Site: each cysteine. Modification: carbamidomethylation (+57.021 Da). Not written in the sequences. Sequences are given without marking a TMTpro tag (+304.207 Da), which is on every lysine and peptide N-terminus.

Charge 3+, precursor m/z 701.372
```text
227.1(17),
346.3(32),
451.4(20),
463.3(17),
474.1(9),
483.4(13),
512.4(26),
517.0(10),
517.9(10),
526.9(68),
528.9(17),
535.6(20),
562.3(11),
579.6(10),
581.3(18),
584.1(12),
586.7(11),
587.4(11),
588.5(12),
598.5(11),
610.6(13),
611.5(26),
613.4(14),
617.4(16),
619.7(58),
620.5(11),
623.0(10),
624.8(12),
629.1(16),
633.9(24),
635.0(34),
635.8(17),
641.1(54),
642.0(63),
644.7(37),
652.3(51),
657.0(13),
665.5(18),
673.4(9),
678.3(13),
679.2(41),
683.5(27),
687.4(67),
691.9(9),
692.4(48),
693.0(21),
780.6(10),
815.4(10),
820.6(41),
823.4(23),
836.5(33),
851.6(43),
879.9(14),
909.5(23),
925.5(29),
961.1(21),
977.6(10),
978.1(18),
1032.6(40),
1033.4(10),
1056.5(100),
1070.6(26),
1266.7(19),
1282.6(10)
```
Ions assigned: 463.3 is y4+; 610.6 is y5+ +F; 836.5 is y7+ +PE; 1032.6 is y9+ +PV; 581.3 is b2+ +YI; 1070.6 is b7+; 1266.7 is b9+ +PV; 633.9 is b9++; 820.6 is b12++ +PEF; 925.5 is b14++ +PL; 961.1 is b15++ +A; 673.4 is b10-H2O++; 1033.4 is y9+ iso1
Hits: {"YILSDSSPVPEFPLAY": "high, 90%"}
Formula: C94[13C]7H149N17[15N]2O29 | Monoisotopic mass: 2101.0944 Da | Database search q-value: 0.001 | Species: Mus musculus | Precursor neutral mass: 2101.094 Da | Specificity: one end was not made by the enzyme | Order not shown by the fragments: Y1-I2, L3-S7, P8-V9, P10-E11, P13-L14

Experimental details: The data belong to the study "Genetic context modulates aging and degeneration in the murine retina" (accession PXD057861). Origin (species): Mus musculus. Proteomics part of a multi-omics study of retinal aging across nine genetically diverse mouse strains (C57BL/6J, 129S1/SvImJ, NZO/HlLtJ, WSB/EiJ, CAST/EiJ, PWK/PhJ, NOD/ShiLtJ, A/J, BALB/cJ) at 4, 12 and 18+ months in both sexes. Retinal samples were randomized into TMTpro 16-plex multiplexes with a pooled carrier channel, so each run mixes strains and ages. Half retinas extracted in methanol:acetonitrile:water, protein pellets resolubilized, reduced, alkylated, trypsin digested, C18 cleaned, TMTpro 16-plex labelled with pooled carrier; nanoLC 180 min on Orbitrap Eclipse with FAIMS, SPS MS3 real-time search, positive mode. Experimental condition: material: retina; mixed conditions: nine mouse strains at 4, 12 and 18 months, both sexes, plus pooled carrier channel. The sample was digested using trypsin. Note that the data were acquired on Orbitrap Eclipse with CID fragmentation. The fragment scans are low resolution (about ±0.5 m/z).